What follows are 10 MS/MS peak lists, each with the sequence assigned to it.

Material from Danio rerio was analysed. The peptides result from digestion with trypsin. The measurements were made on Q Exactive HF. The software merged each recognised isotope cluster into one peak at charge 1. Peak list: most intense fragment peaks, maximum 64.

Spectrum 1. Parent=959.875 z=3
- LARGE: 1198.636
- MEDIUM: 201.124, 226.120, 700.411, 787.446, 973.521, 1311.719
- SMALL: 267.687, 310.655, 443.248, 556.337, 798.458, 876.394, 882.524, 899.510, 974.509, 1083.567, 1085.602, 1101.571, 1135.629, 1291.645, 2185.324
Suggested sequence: SLLELELTPSASIVLLPQWSGAGAAVVR
Estimated confidence: 0.90
Calculated monoisotopic mass: 2876.6011 Da | Matched intensity: 88% | Precursor neutral mass: 2876.603 Da | Residues the ladder does not order: S1-L2, L3-E4, E6-L7, P9-L15, G21-R28
Ions assigned:
m/z 201.124: b2
m/z 226.120: int PQ
m/z 443.248: b4
m/z 556.337: b5
m/z 700.411: y8
m/z 787.446: y9
m/z 798.458: b7
m/z 899.510: b8
m/z 973.521: y10
m/z 1083.567: y11-H2O
m/z 1101.571: y11
m/z 1198.636: y12
m/z 1311.719: y13

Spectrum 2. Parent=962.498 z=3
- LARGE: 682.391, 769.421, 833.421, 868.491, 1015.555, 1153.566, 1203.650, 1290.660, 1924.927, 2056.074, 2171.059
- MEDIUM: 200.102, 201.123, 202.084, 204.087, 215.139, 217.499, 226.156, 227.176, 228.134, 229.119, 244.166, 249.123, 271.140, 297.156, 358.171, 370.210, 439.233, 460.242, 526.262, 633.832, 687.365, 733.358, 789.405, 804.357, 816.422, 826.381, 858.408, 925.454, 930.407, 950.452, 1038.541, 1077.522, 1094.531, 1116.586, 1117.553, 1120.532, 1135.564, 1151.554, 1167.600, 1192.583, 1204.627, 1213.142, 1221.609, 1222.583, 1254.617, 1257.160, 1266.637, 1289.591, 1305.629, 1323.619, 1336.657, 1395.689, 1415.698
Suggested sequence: EVPKPISTDDALESLSSTFVSPAQAAPK
Estimated confidence: 0.90
Calculated monoisotopic mass: 2884.4706 Da | Matched intensity: 52% | Precursor neutral mass: 2884.472 Da | Residues the ladder does not order: E1-V2, P3-A11, S14-L15, P22-A26, P27-K28
Ions assigned:
m/z 200.102: int AQ
m/z 201.123: a2
m/z 226.156: y2-H2O
m/z 229.119: b2
m/z 244.166: y2
m/z 249.123: int TF
m/z 271.140: int AQA
m/z 297.156: int PAQ
m/z 633.832: b12++
m/z 682.391: y7
m/z 733.358: b14-NH3++
m/z 769.421: y8
m/z 789.405: b15-H2O++
m/z 833.421: b16-NH3++
m/z 868.491: y9
m/z 1015.555: y10
m/z 1116.586: y11
m/z 1135.564: b11-H2O
m/z 1153.566: b11
m/z 1203.650: y12
m/z 1266.637: b12
m/z 1290.660: y13
m/z 1395.689: b13

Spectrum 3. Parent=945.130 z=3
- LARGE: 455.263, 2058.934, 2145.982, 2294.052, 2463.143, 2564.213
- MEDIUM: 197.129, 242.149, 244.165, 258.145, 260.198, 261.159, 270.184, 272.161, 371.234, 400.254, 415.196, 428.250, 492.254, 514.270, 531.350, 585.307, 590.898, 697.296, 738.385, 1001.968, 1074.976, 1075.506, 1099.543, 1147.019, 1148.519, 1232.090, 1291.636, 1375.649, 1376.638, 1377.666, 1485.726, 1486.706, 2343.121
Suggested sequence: IGVTGLFSGGC(+57.02)GEIGHEMEEELASILK
Estimated confidence: 0.90
Calculated monoisotopic mass: 2832.3674 Da | Matched intensity: 55% | Precursor neutral mass: 2832.368 Da | Residues the ladder does not order: I1-V3, G9-I14, G15-H16, E17-L22, A23-I25, L26-K27
Ions assigned:
m/z 258.145: int GVT
m/z 260.198: y2
m/z 261.159: int LF
m/z 270.184: b3
m/z 272.161: int TGL
m/z 371.234: b4
m/z 400.254: a5
m/z 428.250: b5
m/z 531.350: y5
m/z 1147.019: y21++
m/z 1232.090: y23++
m/z 1291.636: y11
m/z 1485.726: y13
m/z 2058.934: y19
m/z 2145.982: y20
m/z 2463.143: y23
m/z 2564.213: y24

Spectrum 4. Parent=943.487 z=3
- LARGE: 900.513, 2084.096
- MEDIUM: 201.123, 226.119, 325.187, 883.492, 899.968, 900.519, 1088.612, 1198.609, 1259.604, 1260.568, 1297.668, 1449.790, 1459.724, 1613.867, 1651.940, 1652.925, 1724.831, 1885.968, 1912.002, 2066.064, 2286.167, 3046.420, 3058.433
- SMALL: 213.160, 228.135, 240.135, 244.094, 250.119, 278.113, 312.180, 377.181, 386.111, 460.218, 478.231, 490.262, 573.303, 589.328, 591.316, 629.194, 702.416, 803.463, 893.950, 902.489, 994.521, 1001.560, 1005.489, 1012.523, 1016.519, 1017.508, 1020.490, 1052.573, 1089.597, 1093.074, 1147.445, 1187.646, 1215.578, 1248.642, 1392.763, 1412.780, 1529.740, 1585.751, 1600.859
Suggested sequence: ISGEGVTTPPIGLFSINENTGSVFVHR
Estimated confidence: 0.90
Calculated monoisotopic mass: 2827.4505 Da | Matched intensity: 31% | Precursor neutral mass: 2827.439 Da | Residues the ladder does not order: I1-S2, G3-V6, P9-I11, G12-F14, S15-I16, N17-E18, T20-V25, H26-R27
Ions assigned:
m/z 201.123: b2
m/z 240.135: b3-H2O
m/z 244.094: int GEG
m/z 312.180: y2
m/z 902.489: y8
m/z 1016.519: y9
m/z 1052.573: b11
m/z 1093.074: y20++
m/z 1259.604: y11
m/z 1459.724: y13
m/z 2066.064: y19-H2O
m/z 2084.096: y19
m/z 2286.167: y21

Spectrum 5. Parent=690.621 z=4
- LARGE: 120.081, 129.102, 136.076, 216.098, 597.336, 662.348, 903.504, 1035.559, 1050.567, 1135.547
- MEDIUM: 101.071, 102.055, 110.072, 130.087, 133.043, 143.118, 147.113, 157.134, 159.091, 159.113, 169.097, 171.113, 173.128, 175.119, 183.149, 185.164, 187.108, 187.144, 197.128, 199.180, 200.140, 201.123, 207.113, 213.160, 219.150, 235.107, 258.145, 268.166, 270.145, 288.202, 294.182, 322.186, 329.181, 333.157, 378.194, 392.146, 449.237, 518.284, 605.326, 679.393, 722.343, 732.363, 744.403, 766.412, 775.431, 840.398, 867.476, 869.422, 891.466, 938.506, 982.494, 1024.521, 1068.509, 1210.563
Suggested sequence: VLNFALSEEVRPQDTVSVIGGVAGSSK
Estimated confidence: 0.90
Calculated monoisotopic mass: 2758.4501 Da | Matched intensity: 36% | Precursor neutral mass: 2758.455 Da | Residues the ladder does not order: V1-L2, N3-V18, G21-V22, A23-S26
Ions assigned:
m/z 101.071: imm Q
m/z 102.055: imm E
m/z 120.081: imm F
m/z 129.102: y1-H2O
m/z 130.087: y1-NH3
m/z 147.113: y1
m/z 185.164: a2
m/z 213.160: b2
m/z 216.098: int AGS
m/z 333.157: int NFA
m/z 449.237: y5
m/z 605.326: y7
m/z 662.348: y8
m/z 775.431: y9
m/z 891.466: b16-NH3++

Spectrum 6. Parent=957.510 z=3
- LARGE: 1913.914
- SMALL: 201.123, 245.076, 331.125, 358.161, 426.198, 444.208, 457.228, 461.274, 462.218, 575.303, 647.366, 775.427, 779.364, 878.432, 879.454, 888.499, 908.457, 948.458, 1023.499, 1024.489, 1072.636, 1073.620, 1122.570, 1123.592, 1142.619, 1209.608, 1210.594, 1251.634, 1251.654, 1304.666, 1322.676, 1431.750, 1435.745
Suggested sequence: SSSSIIITPTTFSLIISVDSSSSVSNIK
Estimated confidence: 0.90
Calculated monoisotopic mass: 2869.5172 Da | Matched intensity: 17% | Precursor neutral mass: 2869.508 Da | Residues the ladder does not order: S1-I5, I7-S13, S23-V24, S25-K28
Ions assigned:
m/z 331.125: b4-H2O
m/z 444.208: b5-H2O
m/z 461.274: y4
m/z 462.218: b5
m/z 575.303: b6
m/z 647.366: y6
m/z 908.457: y9
m/z 1023.499: y10
m/z 1122.570: y11
m/z 1209.608: y12
m/z 1304.666: b13-H2O
m/z 1322.676: b13
m/z 1435.745: b14

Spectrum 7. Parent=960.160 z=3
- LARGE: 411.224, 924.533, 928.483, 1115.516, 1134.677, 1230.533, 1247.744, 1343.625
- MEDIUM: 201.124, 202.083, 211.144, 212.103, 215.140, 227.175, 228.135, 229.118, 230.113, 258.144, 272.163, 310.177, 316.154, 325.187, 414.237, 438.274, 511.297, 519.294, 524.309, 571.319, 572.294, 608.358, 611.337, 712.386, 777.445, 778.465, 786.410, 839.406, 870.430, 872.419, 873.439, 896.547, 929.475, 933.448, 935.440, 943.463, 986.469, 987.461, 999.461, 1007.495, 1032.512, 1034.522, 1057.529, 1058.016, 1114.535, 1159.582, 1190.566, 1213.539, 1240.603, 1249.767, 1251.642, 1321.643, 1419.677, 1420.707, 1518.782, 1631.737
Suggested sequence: AASLALLHFPILNSSLDENC(+57.02)TSITYK
Estimated confidence: 0.99
Calculated monoisotopic mass: 2877.4582 Da | Matched intensity: 61% | Precursor neutral mass: 2877.458 Da | Residues the ladder does not order: A1-S3, L4-A5, L6-F9, N13-S15, Y25-K26
Ions assigned:
m/z 201.124: int SL
m/z 202.083: int NS
m/z 211.144: int PI
m/z 212.103: b3-H2O
m/z 215.140: int IT
m/z 227.175: int LL
m/z 228.135: int LN
m/z 229.118: int LD
m/z 230.113: b3
m/z 272.163: int ASL
m/z 310.177: y2
m/z 325.187: b4-H2O
m/z 411.224: y3
m/z 414.237: b5
m/z 438.274: int PILN
m/z 511.297: b10++
m/z 524.309: y4
m/z 611.337: y5
m/z 712.386: y6
m/z 872.419: y7
m/z 924.533: b9
m/z 986.469: y8
m/z 1115.516: y9
m/z 1134.677: b11
m/z 1230.533: y10
m/z 1247.744: b12
m/z 1343.625: y11
m/z 1631.737: y14

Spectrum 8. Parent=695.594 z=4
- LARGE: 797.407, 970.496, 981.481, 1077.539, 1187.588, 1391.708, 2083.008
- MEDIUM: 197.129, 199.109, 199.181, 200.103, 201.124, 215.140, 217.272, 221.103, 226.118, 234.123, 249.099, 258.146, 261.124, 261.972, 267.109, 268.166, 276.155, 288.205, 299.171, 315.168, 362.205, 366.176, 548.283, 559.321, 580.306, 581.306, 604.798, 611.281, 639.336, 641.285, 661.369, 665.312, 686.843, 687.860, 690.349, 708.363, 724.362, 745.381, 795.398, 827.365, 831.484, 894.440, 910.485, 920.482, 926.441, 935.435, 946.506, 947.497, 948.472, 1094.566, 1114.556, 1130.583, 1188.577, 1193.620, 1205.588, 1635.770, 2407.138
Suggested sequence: HEVTLQWTKPEGDGGFSITGYTVEK
Estimated confidence: 0.90
Calculated monoisotopic mass: 2778.3501 Da | Matched intensity: 21% | Precursor neutral mass: 2778.347 Da | Residues the ladder does not order: H1-E2, T4-L5, T8-G15, F16-S17, T19-G20, Y21-V23, E24-K25
Ions assigned:
m/z 249.099: b2-H2O
m/z 258.146: y2-H2O
m/z 267.109: b2
m/z 276.155: y2
m/z 366.176: b3
m/z 580.306: b5
m/z 639.336: y5
m/z 690.349: b6-H2O
m/z 708.363: b6
m/z 797.407: y7
m/z 894.440: b7
m/z 910.485: y8
m/z 926.441: b17-H2O++
m/z 935.435: b17++
m/z 1635.770: b15

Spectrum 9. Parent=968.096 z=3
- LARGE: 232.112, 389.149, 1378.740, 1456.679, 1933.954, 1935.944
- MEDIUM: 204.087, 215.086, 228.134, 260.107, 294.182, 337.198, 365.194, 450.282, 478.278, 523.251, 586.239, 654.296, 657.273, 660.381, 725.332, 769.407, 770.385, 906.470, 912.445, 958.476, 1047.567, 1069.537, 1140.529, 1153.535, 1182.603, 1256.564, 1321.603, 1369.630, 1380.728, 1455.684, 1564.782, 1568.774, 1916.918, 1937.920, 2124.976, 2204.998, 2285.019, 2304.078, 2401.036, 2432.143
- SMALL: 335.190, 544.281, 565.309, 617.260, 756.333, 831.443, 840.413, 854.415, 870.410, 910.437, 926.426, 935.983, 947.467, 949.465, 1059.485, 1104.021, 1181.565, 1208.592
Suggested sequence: C(+57.02)VELDC(+57.02)WDGSDGEPVIYHGYTLTSK at M+1
Estimated confidence: 0.90
Calculated monoisotopic mass: 2900.2633 Da | Matched intensity: 35% | Precursor neutral mass: 2901.266 Da (M+1 peak) | Residues the ladder does not order: C1-V2, L4-D5, W7-D8, G9-S10, G12-E13, P14-V15, G19-L22, T23-K25
Ions assigned:
m/z 232.112: a2
m/z 260.107: b2
m/z 335.190: y3
m/z 389.149: b3
m/z 617.260: b5
m/z 769.407: y7
m/z 840.413: y15++
m/z 906.470: y8
m/z 912.445: y17++
m/z 1069.537: y9
m/z 1182.603: y10
m/z 1321.603: y23++
m/z 1378.740: y12
m/z 1564.782: y14
m/z 2124.976: y19
m/z 2285.019: y20

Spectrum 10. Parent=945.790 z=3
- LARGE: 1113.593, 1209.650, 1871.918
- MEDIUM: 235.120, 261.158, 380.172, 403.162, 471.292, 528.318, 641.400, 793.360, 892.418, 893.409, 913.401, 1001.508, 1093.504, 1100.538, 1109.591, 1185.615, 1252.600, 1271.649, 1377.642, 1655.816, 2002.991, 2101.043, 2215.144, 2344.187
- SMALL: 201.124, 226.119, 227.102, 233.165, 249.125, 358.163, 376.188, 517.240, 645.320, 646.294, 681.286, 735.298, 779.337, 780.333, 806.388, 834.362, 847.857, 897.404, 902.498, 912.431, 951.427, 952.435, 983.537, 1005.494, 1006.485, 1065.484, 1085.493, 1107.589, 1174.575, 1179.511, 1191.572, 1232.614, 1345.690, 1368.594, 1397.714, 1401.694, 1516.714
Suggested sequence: GSSTC(+57.02)ELVFEDC(+57.02)KIPEENVLGPLNK
Estimated confidence: 0.90
Calculated monoisotopic mass: 2834.3466 Da | Matched intensity: 32% | Precursor neutral mass: 2834.348 Da | Residues the ladder does not order: G1-E6, F9-I14, P15-E16, E17-V19, P22-L23, N24-K25
Ions assigned:
m/z 261.158: y2
m/z 376.188: int VFE
m/z 403.162: int C(+57.02)EL
m/z 471.292: y4
m/z 528.318: y5
m/z 641.400: y6
m/z 735.298: b7
m/z 834.362: b8
m/z 983.537: y9
m/z 1001.508: y17++
m/z 1107.589: y19++
m/z 1209.650: y11
m/z 2101.043: y18